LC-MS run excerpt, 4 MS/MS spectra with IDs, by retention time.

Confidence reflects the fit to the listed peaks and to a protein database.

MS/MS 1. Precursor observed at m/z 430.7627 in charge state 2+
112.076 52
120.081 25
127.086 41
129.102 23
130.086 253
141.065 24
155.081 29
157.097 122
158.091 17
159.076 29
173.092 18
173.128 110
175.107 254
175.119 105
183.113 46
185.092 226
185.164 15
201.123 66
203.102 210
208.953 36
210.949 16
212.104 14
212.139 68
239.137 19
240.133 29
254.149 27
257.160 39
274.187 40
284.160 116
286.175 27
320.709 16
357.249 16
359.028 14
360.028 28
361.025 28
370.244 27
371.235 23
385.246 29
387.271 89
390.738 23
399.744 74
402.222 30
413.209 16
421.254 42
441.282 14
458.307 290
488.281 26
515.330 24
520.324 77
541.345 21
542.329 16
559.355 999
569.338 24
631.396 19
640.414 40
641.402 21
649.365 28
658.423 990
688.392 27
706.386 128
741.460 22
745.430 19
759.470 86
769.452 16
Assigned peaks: [(175.119, "y1 +R"), (274.187, "y2 +V"), (387.271, "y3 +L"), (458.307, "y4 +A"), (559.355, "y5 +T"), (658.423, "y6 +V"), (759.470, "y7 +T"), (203.102, "b2 +TT"), (158.091, "y1-NH3"), (257.160, "y2-NH3"), (370.244, "y3-NH3"), (441.282, "y4-NH3"), (541.345, "y5-H2O"), (542.329, "y5-NH3"), (640.414, "y6-H2O"), (641.402, "y6-NH3"), (320.709, "y6-H2O++"), (741.460, "y7-H2O"), (371.235, "y7-H2O++"), (185.092, "b2-H2O"), (284.160, "b3-H2O"), (175.107, "a2"), (155.081, "internal TA-H2O"), (173.092, "internal TA"), (173.128, "internal TV-CO"), (183.113, "internal TV-H2O"), (201.123, "internal TV"), (286.175, "internal TAL"), (385.246, "internal VTAL")]
Likeliest peptide: TTVTALVR (confident)
Monoisotopic mass: 859.5127 Da
Matched intensity: 73%
Cleavages seen: 7 of 7
Protein's organism: Homo sapiens
Neutral mass: 859.511 Da

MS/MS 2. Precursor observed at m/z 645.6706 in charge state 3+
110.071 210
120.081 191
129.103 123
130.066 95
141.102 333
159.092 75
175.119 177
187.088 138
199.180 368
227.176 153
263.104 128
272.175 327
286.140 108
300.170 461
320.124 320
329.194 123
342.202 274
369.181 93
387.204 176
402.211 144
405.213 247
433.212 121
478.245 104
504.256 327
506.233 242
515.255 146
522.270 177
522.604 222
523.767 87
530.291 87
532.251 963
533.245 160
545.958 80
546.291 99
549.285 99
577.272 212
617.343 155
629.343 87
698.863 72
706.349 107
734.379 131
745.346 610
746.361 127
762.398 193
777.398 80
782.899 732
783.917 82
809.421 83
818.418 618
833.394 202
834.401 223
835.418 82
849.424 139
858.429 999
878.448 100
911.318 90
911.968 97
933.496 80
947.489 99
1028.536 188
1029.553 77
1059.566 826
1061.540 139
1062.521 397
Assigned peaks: [(175.119, "y1 +R"), (762.398, "y7"), (849.424, "y8 +S"), (1059.566, "y10 +PL"), (530.291, "y10++"), (698.863, "y13++ +EAH"), (734.379, "y14++ +A"), (782.899, "y15++ +P"), (522.270, "y15+++"), (818.418, "y16++ +A"), (300.170, "b2 +LW"), (809.421, "y16-H2O++"), (858.429, "b8-H2O"), (478.245, "b9-H2O++"), (272.175, "a2"), (506.233, "internal PAEAH"), (110.071, "imm. H"), (159.092, "imm. W"), (522.604, "y15+++ 13C")]
Likeliest peptide: LWAPAEAHPLSPQGHPAR (fairly confident)
Monoisotopic mass: 1933.9911 Da
Matched intensity: 41%
Cleavages seen: 8 of 17
Protein's organism: Homo sapiens
Neutral mass: 1933.990 Da

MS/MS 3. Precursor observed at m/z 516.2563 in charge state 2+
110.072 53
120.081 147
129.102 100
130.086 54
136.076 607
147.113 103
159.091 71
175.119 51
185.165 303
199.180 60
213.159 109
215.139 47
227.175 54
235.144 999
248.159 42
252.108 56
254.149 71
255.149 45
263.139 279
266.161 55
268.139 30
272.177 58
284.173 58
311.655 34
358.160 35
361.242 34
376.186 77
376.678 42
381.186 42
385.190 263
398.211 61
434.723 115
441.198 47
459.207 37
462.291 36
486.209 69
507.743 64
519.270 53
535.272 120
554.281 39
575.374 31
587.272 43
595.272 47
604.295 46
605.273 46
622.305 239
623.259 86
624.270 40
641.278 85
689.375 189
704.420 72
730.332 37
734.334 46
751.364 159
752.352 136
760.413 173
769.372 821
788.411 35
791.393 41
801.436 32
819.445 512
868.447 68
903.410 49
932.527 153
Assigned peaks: [(147.113, "y1 +K"), (284.173, "y2 +H"), (398.211, "y3 +N"), (535.272, "y4 +H"), (268.139, "y4++"), (622.305, "y5 +S"), (311.655, "y5++"), (769.372, "y6 +F"), (385.190, "y6++"), (868.447, "y7 +V"), (434.723, "y7++"), (263.139, "b2 +YV"), (129.102, "y1-H2O"), (130.086, "y1-NH3"), (266.161, "y2-H2O"), (381.186, "y3-NH3"), (604.295, "y5-H2O"), (605.273, "y5-NH3"), (751.364, "y6-H2O"), (752.352, "y6-NH3"), (376.186, "y6-H2O++"), (376.678, "y6-NH3++"), (730.332, "b6-H2O"), (235.144, "a2"), (507.743, "prec-NH3++"), (252.108, "internal HN"), (486.209, "internal FSHN"), (110.072, "imm. H"), (120.081, "imm. F"), (136.076, "imm. Y")]
Likeliest peptide: YVFSHNHK (confident)
Monoisotopic mass: 1030.4985 Da
Matched intensity: 64%
Cleavages seen: 7 of 7
Protein's organism: Homo sapiens
Neutral mass: 1030.498 Da

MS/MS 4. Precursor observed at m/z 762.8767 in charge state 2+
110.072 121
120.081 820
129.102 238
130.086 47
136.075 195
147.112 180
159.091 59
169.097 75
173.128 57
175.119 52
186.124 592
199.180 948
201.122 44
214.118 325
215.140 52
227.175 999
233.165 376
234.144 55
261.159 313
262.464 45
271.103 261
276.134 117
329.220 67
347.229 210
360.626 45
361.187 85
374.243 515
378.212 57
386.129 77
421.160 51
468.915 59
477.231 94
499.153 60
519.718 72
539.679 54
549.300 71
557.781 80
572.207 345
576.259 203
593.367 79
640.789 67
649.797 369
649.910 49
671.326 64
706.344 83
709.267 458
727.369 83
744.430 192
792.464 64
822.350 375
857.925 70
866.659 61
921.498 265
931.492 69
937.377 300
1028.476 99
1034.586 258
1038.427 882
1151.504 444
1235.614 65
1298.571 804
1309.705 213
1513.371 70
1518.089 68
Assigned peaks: [(271.103, "y2 +HD"), (386.129, "y3 +D"), (572.207, "y4 +W"), (709.267, "y5 +H"), (822.350, "y6 +L"), (937.377, "y7 +D"), (1038.427, "y8 +T"), (519.718, "y8++"), (1151.504, "y9 +L"), (576.259, "y9++"), (1298.571, "y10 +F"), (649.797, "y10++"), (227.175, "b2 +IL"), (374.243, "b3 +F"), (640.789, "y10-H2O++"), (199.180, "a2"), (215.140, "internal LT"), (233.165, "internal LF-CO"), (261.159, "internal LF"), (477.231, "internal FLTD"), (110.072, "imm. H"), (120.081, "imm. F"), (159.091, "imm. W")]
Likeliest peptide: ILFLTDLHWDHD (confident)
Monoisotopic mass: 1523.7409 Da
Matched intensity: 66%
Cleavages seen: 9 of 11
Protein's organism: Homo sapiens
Neutral mass: 1523.739 Da

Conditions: Derived from Homo sapiens. Fragmented by HCD.